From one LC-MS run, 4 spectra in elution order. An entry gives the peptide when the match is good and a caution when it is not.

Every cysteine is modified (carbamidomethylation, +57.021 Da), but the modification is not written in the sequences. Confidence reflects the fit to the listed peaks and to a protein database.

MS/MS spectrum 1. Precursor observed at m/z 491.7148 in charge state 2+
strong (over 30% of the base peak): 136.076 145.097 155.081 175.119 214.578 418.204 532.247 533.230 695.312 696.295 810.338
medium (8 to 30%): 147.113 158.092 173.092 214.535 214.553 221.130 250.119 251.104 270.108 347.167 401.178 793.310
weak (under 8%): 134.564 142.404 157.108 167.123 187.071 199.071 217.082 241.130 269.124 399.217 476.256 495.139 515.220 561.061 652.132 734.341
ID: ATNYN[Deamidated]AGDR
Estimated confidence: fairly confident
Runners-up: ATN[Deamidated]YNAGDR [doubtful]
Annotated peaks (top candidate): y4 at 418.204 | y1 at 175.119 | y7 at 810.338 | y5 at 533.230 | a2 at 145.097 | y6 at 696.295 | imm(Y) at 136.076 | b2-18 at 155.081 | b2 at 173.092 | y3 at 347.167 | y7-17 at 793.310 | b3-17 at 270.108 | y1-17 at 158.092 | y4-17 at 401.178 | b3-18 at 269.124 | y1-18 at 157.108 | y5-18 at 515.220 | N[Deamidated]A internal at 187.071

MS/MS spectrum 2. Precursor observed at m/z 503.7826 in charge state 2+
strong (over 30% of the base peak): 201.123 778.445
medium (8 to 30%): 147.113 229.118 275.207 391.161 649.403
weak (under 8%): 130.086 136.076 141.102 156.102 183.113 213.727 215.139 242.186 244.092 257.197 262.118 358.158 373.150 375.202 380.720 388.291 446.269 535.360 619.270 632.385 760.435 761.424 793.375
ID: DLQ[Deamidated]NFLKK
Estimated confidence: confident
Annotated peaks: a2 at 201.123 | y6 at 778.445 | b2 at 229.118 | y2 at 275.207 | y5 at 649.403 | y1 at 147.113 | Q[Deamidated]NF internal at 391.161 | y1-17 at 130.086 | Q[Deamidated]N internal at 244.092 | y4 at 535.360 | NFL internal at 375.202 | LK internal at 242.186 | y3 at 388.291 | y6-17 at 761.424 | NF internal at 262.118 | y7^2 at 446.269 | b5 at 619.270 | y2-18 at 257.197 | b3 at 358.158

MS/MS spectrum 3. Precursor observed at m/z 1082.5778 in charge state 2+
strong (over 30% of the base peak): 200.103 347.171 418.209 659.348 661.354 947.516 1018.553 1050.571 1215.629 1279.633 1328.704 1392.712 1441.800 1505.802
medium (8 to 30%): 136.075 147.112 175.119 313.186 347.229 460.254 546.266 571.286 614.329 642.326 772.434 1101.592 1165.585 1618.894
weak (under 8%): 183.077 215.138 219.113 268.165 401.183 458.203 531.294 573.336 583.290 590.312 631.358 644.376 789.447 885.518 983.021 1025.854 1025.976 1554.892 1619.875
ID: unassigned

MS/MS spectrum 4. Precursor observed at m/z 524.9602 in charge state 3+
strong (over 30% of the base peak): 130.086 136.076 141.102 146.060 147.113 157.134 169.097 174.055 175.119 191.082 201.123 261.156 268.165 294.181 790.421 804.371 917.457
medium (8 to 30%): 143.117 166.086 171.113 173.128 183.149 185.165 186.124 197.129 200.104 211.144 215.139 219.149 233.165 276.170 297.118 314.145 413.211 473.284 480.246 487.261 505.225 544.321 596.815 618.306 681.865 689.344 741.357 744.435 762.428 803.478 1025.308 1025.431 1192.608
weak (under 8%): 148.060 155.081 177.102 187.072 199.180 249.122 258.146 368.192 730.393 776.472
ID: IPAVFKIDALN[Deamidated]ENK
Estimated confidence: fairly confident
Runners-up: IPAVFKIDALNEN[Deamidated]K [doubtful]
Annotated peaks (top candidate): y8 at 917.457 | y1 at 147.113 | y7 at 804.371 | y1-17 at 130.086 | PAV internal at 268.165 | y2 at 261.156 | y6 at 689.344 | b2 at 211.144 | a2 at 183.149 | y12^2 at 681.865 | y5 at 618.306 | y10^2 at 596.815 | y4 at 505.225 | y13^3 at 487.261 | y10 at 1192.608 | y13^2 at 730.393

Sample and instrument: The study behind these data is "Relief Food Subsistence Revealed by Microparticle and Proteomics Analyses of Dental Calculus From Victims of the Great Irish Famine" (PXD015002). Taxonomy: Homo sapiens. Decalcified dental calculus extracted in an ancient protein clean lab, digested by modified FASP with trypsin; LC-MS/MS on Q Exactive HF coupled to ACQUITY UPLC M-Class. Sample conditions: material: dental calculus (archaeological). Protease: trypsin.